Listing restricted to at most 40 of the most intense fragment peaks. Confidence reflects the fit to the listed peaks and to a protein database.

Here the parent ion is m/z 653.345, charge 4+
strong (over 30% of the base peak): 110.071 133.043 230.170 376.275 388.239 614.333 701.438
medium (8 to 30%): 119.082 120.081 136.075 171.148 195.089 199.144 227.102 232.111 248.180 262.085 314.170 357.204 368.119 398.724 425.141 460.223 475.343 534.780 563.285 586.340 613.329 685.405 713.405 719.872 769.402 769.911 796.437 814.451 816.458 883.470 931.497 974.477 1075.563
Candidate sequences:
1) [TMT6plex]-GTPEVTC[Carbamidomethyl]VVVDVGHDDPEVK[TMT6plex] [99%]
Modified residues: a TMT 6/10/11-plex tag on the N-terminus, carbamidomethylation on C7 and a TMT 6/10/11-plex tag on K20 | Calculated mass: 2609.3413 Da | Matched intensity: 83% | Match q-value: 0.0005 | Protein: Ig-like domain-containing protein (A0A3Q1M3L6) | Position in protein: 161-180 | Organism: Bos taurus | Precursor neutral mass: 2609.351 Da | Peptide ends: one end was not made by the enzyme | Residues the ladder does not order: G1-T2, P3-E4, V10-V12, P17-E18
Peak assignments:
110.07  imm. H
133.04  imm. C(cam)
171.15  int. VV-CO
195.09  int. GH
199.14  int. VV
227.10  int. PE
230.17  cleaved tag
262.09  int. TC[Carbamidomethyl]
314.17  int. VVD
368.12  int. HDD
376.28  y1
388.24  b2
425.14  int. GHDD
460.22  int. VTC[Carbamidomethyl]V
475.34  y2
534.78  y7^2+
563.29  y8^2+
586.34  a4
614.33  b4
685.41  a5
701.44  y4
713.41  b5
719.87  y11^2+
769.40  y12^2+
769.91  y12^2+ isotope
796.44  b6-H2O
814.45  b6
816.46  y5
931.50  y6
974.48  b7

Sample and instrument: The sample was sourced from Bos taurus. The sample: strain: Holstein; material: blood plasma. The digesting enzyme was trypsin. Data acquired on Q Exactive Plus.